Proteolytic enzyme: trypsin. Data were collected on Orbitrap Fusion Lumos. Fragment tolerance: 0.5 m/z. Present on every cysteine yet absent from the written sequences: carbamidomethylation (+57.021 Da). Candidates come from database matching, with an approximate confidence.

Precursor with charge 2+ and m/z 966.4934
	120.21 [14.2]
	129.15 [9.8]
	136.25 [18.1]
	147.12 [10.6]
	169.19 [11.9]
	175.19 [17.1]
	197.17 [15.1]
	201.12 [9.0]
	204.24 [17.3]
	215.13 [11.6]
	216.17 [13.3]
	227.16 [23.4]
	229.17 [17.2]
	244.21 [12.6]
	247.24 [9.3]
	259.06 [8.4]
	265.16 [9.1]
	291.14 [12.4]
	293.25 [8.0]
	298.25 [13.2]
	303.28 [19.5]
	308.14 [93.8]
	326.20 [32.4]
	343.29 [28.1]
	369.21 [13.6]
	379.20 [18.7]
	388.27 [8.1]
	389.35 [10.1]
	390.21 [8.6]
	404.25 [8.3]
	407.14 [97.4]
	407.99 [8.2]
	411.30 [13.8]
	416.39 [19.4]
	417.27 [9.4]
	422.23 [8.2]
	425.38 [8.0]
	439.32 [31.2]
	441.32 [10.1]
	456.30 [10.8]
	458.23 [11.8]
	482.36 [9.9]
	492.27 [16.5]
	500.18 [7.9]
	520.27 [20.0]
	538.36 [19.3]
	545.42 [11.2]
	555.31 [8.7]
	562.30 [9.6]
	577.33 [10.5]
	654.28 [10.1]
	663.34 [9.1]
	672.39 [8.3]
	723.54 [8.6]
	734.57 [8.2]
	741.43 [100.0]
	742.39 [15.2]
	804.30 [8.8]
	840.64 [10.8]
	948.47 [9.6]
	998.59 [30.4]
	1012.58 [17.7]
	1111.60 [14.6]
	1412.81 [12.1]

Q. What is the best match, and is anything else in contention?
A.
1. CM(ox)VIGEDLGTVPVEIVGK | near certain

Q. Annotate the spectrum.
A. 129.15 y1-H2O; 147.12 y1; 204.24 y2; 303.28 y3; 308.14 b2; 379.20 a3; 407.14 b3; 407.99 b3 isotope; 416.39 y4; 492.27 a4; 500.18 y10++; 520.27 b4; 545.42 y5; 577.33 b5; 741.43 y7; 742.39 y7 isotope; 840.64 y8; 998.59 y10; 1111.60 y11; 1412.81 y14

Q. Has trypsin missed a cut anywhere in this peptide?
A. It has none.

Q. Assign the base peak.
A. m/z 741.43 = y7; the last 7 residues (PVEIVGK), charge 1+.